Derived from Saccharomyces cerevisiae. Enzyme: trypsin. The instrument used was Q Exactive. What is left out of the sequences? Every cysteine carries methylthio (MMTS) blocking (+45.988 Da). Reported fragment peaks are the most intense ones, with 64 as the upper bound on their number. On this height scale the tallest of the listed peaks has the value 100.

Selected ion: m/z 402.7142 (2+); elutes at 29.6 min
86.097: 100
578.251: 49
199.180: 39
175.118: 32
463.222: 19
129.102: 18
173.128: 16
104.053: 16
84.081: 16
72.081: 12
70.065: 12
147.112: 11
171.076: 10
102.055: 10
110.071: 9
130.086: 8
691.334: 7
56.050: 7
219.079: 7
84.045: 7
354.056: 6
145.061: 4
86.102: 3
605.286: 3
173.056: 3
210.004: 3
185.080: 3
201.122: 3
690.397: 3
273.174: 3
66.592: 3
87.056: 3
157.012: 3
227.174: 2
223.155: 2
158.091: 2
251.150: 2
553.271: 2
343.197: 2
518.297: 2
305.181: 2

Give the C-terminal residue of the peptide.
Arginine (R).

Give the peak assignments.
y1 at 175.118 | y4 at 463.222 | y5 at 578.251 | y6 at 691.334 | b2 at 227.174 | y1-NH3 at 158.091 | a2 at 199.180 | imm. L/I at 86.097 | imm. N at 87.056

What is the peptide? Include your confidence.
1. LIDSNSR: fairly confident, 90%

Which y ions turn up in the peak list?
y1, y4, y5 and y6.

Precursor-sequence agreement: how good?
The calculated value is m/z 402.7141, and the resulting error is +0.1 ppm.

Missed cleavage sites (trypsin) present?
Missed sites: 0.